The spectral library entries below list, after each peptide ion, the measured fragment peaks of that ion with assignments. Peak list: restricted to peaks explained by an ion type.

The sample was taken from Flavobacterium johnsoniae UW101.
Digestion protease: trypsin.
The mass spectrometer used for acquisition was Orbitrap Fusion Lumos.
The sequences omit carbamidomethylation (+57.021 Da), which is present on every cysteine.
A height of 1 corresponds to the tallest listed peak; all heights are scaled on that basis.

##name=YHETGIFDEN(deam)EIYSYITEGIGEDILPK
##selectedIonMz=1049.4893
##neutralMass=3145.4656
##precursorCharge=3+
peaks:
187.070 -> I=0.08 "int. EG"
215.138 -> I=0.08 "int. IT"
217.081 -> I=0.14 "int. DE-CO"
223.107 -> I=0.12 "int. YS-CO"
226.154 -> I=0.17 "y(2)-H2O"
231.097 -> I=0.08 "int. ET"
244.164 -> I=1.00 "y(2)"
245.075 -> I=0.18 "int. DE"
251.102 -> I=0.11 "int. YS"
263.100 -> I=0.13 "int. FD"
288.117 -> I=0.09 "int. ETG"
301.128 -> I=0.26 "b(2)"
302.096 -> I=0.24 "int. GED"
346.174 -> I=0.07 "int. IYS-H2O"
357.247 -> I=0.23 "y(3)"
358.159 -> I=0.13 "int. N(deam)EI"
364.185 -> I=0.08 "int. IYS"
401.200 -> I=0.09 "int. ETGI"
415.181 -> I=0.26 "int. IGED"
430.170 -> I=0.17 "b(3)"
470.333 -> I=0.14 "y(4)"
489.143 -> I=0.08 "int. DEN(deam)E"
585.356 -> I=0.08 "y(5)"
588.237 -> I=0.11 "b(5)"
673.328 -> I=0.12 "a(6)"
701.323 -> I=0.23 "b(6)"
771.420 -> I=0.40 "y(7)"
820.392 -> I=0.10 "a(7)"
848.388 -> I=0.17 "b(7)"
941.525 -> I=0.35 "y(9)"
945.399 -> I=0.07 "b(8)-H2O"
963.416 -> I=0.21 "b(8)"
1070.562 -> I=0.16 "y(10)"
1092.458 -> I=0.21 "b(9)"
1171.615 -> I=0.32 "y(11)"
1207.484 -> I=0.14 "b(10)"
1284.700 -> I=0.08 "y(12)"
1336.525 -> I=0.36 "b(11)"
1337.527 -> I=0.36 "b(11) isotope"
1431.595 -> I=0.08 "b(12)-H2O"
1449.605 -> I=0.17 "b(12)"
1450.612 -> I=0.18 "b(12) isotope"
1681.687 -> I=0.10 "b(14)-H2O"
Chance of being right: 0.99

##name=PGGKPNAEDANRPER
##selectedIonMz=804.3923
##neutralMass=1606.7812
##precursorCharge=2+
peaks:
155.080 -> I=0.12 "b(2)"
175.118 -> I=0.25 "y(1)"
186.122 -> I=0.40 "int. GK"
212.101 -> I=0.26 "b(3)"
243.143 -> I=0.27 "int. GGK"
340.196 -> I=0.47 "b(4)"
401.212 -> I=0.20 "y(3)"
622.327 -> I=0.11 "b(7)"
634.799 -> I=0.36 "y(11)^2"
717.333 -> I=0.13 "b(14)^2"
725.364 -> I=0.16 "y(6)-NH3"
727.358 -> I=0.24 "y(13)^2"
742.390 -> I=0.39 "y(6)"
795.387 -> I=0.36 "precursor-H2O^2"
795.883 -> I=1.00 "precursor-NH3^2"
857.418 -> I=0.15 "y(7)"
866.394 -> I=0.48 "b(9)"
1250.576 -> I=0.12 "y(11)-H2O"
1251.565 -> I=0.60 "y(11)-NH3"
1268.590 -> I=0.32 "y(11)"
1433.672 -> I=0.30 "b(14)"
Chance of being right: 0.99